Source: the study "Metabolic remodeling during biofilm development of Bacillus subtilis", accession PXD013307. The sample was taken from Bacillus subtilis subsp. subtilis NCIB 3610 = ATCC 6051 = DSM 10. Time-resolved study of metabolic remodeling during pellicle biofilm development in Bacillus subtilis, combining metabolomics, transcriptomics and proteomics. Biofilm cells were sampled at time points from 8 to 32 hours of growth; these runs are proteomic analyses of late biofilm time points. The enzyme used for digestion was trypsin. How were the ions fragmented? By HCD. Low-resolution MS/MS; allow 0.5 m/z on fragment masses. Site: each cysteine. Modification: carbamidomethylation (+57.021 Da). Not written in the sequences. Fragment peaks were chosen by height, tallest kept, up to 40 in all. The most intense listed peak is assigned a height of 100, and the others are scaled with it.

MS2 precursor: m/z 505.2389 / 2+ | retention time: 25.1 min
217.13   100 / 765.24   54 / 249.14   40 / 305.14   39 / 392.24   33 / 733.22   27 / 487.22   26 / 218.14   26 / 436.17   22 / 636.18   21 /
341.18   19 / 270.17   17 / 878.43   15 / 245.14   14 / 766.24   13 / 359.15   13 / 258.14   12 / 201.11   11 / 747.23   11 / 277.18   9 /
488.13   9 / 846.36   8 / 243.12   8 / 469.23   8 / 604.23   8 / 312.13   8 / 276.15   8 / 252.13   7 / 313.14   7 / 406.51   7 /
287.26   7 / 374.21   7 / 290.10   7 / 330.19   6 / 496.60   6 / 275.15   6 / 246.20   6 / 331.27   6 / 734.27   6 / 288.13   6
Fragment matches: 276.15 is y2, 436.17 is y3, 275.15 is y4++, 636.18 is y5, 765.24 is y6, 878.43 is y7, 245.14 is b2, 374.21 is b3, 734.27 is b6, 258.14 is y2-H2O, 747.23 is y6-H2O, 217.13 is a2, 766.24 is y6 13C
Proposed peptide: MIESICEK
Reliability: secure, 99%
Calculated mass: 1008.4620 Da
Mass error: +1.2 ppm
Bond coverage: 6 of 7
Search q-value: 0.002
Taxon: Bacillus subtilis
Residues whose order the peaks leave open: E7-K8